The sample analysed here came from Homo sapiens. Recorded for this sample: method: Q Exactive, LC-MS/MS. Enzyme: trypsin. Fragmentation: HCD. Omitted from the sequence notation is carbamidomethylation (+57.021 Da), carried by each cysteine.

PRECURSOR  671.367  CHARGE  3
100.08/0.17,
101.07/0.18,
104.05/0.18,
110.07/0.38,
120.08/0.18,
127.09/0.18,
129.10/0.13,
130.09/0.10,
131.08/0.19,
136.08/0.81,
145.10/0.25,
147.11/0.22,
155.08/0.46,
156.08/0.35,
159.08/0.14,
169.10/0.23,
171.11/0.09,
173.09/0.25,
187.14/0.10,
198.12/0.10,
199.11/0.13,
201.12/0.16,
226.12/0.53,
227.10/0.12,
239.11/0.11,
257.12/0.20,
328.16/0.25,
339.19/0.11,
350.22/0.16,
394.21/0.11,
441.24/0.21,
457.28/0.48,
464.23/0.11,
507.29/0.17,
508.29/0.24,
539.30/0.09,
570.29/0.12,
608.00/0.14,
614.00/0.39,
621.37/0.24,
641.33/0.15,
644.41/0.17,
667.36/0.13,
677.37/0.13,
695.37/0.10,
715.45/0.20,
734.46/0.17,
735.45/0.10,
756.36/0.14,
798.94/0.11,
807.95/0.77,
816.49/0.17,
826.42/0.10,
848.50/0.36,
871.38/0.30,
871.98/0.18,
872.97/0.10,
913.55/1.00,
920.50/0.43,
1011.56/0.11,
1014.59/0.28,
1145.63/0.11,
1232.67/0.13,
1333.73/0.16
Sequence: ATPGAPALTSMTPTAVERLK (confidence 0.99)
PTMs: none | Formula: C87H150N24O28S | Calculated mass: 2011.0772 Da | Share of listed intensity explained: 52% | Source protein: Protein HIRA (HIRA, P54198) | Residues: 575-594 | Species: Homo sapiens | Observed mass: 2011.079 Da
Ion assignments: y1 (147.11), y5 (644.41), y6 (715.45), y7 (816.49), y8 (913.55), y8++ (457.28), y9 (1014.59), y10 (1145.63), y11 (1232.67), y12++ (667.36), y15++ (807.95), y17++ (871.98), y18++ (920.50), y18+++ (614.00), b2 (173.09), y1-H2O (129.10), y1-NH3 (130.09), y15-H2O++ (798.94), b2-H2O (155.08), a2 (145.10), AP internal (169.10), AV internal (171.11), TP internal (199.11), PGA internal (226.12), PGAPA internal (394.21), PGAPAL internal (507.29), imm. M (104.05)